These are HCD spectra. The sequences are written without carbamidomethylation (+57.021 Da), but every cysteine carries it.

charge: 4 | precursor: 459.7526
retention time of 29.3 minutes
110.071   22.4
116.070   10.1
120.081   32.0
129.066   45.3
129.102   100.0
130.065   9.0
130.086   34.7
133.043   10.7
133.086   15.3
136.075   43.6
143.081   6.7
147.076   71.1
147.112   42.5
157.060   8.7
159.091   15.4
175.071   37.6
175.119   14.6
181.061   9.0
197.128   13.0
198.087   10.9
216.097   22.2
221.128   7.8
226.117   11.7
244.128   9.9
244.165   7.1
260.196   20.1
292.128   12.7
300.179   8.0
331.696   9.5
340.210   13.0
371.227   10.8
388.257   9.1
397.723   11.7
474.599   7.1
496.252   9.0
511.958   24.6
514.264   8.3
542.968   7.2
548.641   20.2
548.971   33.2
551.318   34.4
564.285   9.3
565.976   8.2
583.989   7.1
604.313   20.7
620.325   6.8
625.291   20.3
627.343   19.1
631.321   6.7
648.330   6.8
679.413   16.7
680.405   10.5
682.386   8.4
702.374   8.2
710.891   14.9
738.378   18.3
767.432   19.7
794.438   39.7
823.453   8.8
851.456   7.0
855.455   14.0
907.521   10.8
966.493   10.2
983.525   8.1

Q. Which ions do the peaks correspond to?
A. 147.112: y1 +K, 260.196: y2 +L, 388.257: y3 +Q, 551.318: y4 +Y, 679.413: y5 +K, 340.210: y5^2+, 794.438: y6 +D, 397.723: y6^2+, 907.521: y7 +I, 710.891: y11^2+, 767.432: y12^2+ +L, 511.958: y12^3+, 175.071: b2 +SS, 129.102: y1-H2O, 130.086: y1-NH3, 371.227: y3-NH3, 331.696: y5-NH3^2+, 702.374: y11-NH3^2+, 157.060: b2-H2O, 147.076: a2, 198.087: int(SQ-H2O), 216.097: int(SQ), 244.128: int(DK), 292.128: int(YQ), 514.264: int(LDRE), 136.075: immonium Y

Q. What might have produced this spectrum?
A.
#1 SSQLDRELIDKYQLK (99%)

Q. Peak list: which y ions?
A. y1, y2, y3, y4, y5, y6, y7, y11 and y12.

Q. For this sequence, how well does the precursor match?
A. The mass error is +1.3 ppm, as the calculated m/z is 459.7520.